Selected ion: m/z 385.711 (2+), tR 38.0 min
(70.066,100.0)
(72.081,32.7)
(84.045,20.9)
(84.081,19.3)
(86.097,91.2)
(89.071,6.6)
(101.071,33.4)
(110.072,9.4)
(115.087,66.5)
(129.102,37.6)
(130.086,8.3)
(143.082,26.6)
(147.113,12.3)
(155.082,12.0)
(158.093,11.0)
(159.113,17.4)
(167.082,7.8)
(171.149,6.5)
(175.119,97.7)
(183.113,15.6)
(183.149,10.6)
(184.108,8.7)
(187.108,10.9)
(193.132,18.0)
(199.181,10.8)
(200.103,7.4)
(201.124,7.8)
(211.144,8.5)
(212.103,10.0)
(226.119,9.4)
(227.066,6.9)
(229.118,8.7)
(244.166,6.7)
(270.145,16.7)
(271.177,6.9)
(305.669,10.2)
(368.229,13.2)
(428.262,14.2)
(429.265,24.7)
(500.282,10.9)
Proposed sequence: AAQDPLR
ID confidence: likely, 80%
Close rivals: other (unlikely, 20%)
Fragment assignments: imm. P = 70.066; imm. Q-NH3 = 84.045; imm. L/I = 86.097; imm. Q = 101.071; a2 = 115.087; b2 = 143.082; y1-NH3 = 158.093; y1 = 175.119; int(PL-CO) = 183.149; int(AQ) = 200.103; int(PL) = 211.144; y2-NH3 = 271.177; y5-H2O++ = 305.669; y3-NH3 = 368.229; y4 = 500.282

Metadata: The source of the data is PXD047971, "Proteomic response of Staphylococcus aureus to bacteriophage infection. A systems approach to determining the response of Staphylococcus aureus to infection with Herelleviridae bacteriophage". Sample: Staphylococcus aureus. The sample: strain: SA191REV (sequence type 239); material: cells; medium: LB. Cleaved with trypsin. MS instrument: Q Exactive HF.